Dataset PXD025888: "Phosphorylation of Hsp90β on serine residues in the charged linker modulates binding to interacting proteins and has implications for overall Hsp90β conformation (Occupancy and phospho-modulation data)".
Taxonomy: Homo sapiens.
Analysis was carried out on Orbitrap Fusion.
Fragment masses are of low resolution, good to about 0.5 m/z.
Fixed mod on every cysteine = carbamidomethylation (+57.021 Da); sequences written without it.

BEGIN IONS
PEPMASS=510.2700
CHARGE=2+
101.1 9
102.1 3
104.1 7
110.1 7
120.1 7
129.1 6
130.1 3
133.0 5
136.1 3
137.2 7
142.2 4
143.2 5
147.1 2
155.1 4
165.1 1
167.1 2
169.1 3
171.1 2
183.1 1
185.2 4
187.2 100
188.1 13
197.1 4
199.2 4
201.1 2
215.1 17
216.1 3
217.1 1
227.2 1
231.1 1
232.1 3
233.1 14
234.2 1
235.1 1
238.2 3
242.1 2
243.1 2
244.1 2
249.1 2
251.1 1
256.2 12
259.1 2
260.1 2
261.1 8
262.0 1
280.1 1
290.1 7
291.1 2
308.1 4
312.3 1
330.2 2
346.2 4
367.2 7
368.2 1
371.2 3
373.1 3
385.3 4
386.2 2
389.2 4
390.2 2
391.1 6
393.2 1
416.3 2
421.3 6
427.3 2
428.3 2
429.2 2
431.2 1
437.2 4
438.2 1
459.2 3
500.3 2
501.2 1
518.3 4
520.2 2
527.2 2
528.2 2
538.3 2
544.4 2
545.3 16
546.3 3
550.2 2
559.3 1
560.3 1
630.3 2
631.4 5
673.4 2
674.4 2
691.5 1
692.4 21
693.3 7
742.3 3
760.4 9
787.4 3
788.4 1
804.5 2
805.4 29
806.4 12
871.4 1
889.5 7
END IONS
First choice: TIIFCETK(+8)
Chance of being right: 0.99
Molecular formula: C39[13C]6H74N8[15N]2O14S | Theoretical neutral mass: 1018.5249 Da | Precursor mass error: +0.6 ppm | Explained intensity: 50% | Backbone bonds with an ion: 6 of 7 | Taxon: Homo sapiens | Observed mass: 1018.525 Da
Marked peaks: {"120.1": "Imm-F", "137.2": "y_1-H2O", "155.1": "y_1", "187.2": "a_2", "197.1": "b_2-H2O", "215.1": "b_2", "238.2": "y_2-H2O", "256.2": "y_2", "367.2": "y_3-H2O", "385.3": "y_3", "545.3": "y_4", "546.3": "y_4 iso1", "692.4": "y_5", "693.3": "y_5 iso1", "787.4": "y_6-H2O", "805.4": "y_6", "806.4": "y_6 iso1"}